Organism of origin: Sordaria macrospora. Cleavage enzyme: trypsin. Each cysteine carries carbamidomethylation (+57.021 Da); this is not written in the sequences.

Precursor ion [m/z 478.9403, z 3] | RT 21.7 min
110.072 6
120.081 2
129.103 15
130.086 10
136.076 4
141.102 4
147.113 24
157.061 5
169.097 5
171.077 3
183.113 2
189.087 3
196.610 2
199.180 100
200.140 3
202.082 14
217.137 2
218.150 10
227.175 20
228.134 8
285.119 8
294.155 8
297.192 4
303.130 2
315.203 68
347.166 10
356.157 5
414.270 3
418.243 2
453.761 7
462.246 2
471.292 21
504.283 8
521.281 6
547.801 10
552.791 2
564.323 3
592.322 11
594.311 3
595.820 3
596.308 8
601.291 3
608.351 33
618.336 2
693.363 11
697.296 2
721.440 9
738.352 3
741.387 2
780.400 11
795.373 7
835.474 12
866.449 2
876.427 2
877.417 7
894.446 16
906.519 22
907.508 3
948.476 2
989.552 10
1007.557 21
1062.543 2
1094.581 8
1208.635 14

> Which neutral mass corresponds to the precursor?
1433.799 Da, calculated as (m/z − 1.00728) × 3.

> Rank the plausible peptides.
{"IINSTANIHGVPAK": 0.99}

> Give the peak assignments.
147.113: y1, 218.150: y2, 315.203: y3, 414.270: y4, 471.292: y5, 608.351: y6, 721.440: y7, 835.474: y8, 418.243: y8²⁺, 906.519: y9, 453.761: y9²⁺, 1007.557: y10, 504.283: y10²⁺, 547.801: y11²⁺, 1208.635: y12, 227.175: b2, 129.103: y1-H2O, 130.086: y1-NH3, 200.140: y2-H2O, 297.192: y3-H2O, 989.552: y10-H2O, 595.820: y12-H2O²⁺, 596.308: y12-NH3²⁺, 199.180: a2, 141.102: PA-CO internal, 169.097: PA internal, 171.077: ST-H2O internal, 189.087: ST internal, 202.082: NS internal, 228.134: IN internal, 285.119: NST-H2O internal, 294.155: HGV internal, 303.130: NST internal, 110.072: immonium H